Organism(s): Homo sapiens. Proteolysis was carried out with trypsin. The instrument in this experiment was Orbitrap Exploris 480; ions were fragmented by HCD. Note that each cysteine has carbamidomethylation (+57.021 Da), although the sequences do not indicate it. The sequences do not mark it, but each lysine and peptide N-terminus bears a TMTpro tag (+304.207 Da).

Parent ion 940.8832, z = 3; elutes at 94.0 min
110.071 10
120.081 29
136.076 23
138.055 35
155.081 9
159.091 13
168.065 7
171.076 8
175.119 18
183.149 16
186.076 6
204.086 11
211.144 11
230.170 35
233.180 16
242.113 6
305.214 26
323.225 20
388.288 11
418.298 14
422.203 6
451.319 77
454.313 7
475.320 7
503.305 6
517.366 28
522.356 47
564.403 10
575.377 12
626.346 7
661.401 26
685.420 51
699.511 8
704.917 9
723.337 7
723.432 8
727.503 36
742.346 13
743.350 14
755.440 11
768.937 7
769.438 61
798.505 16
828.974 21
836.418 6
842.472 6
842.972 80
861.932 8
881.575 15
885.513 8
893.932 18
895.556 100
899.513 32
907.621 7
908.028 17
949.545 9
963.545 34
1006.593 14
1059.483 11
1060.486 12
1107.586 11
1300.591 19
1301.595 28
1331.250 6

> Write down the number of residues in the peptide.
Its length is 17 residues.

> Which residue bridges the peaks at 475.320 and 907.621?
With a residue mass of 432.302, lysine (K) with a TMTpro tag matches the gap of 432.301.

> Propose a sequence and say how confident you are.
GLKLEGDSEFLQPLYAK (99%)

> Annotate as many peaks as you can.
imm F at 120.081, imm Y at 136.076, internal PL-CO at 183.149, internal PL at 211.144, cleaved tag at 305.214, y1 at 451.319, b3(2+) at 454.313, b2 at 475.320, y2 at 522.356, b5(2+) at 575.377, b7(2+) at 661.401, y3 at 685.420, b8(2+) at 704.917, b9(2+) at 769.438, y4 at 798.505, b10(2+) at 842.972, y5 at 895.556, b11(2+) at 899.513, b3 at 907.621, b12(2+) at 963.545, y6-NH3 at 1006.593

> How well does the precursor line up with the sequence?
+0.8 ppm, based on a calculated m/z of 940.8824.

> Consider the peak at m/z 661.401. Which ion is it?
The identity of the m/z 661.401 peak is b7(2+): the first 7 residues (GLKLEGD), charge 2+.

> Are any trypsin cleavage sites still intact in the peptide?
Count: 1. Location: after K3.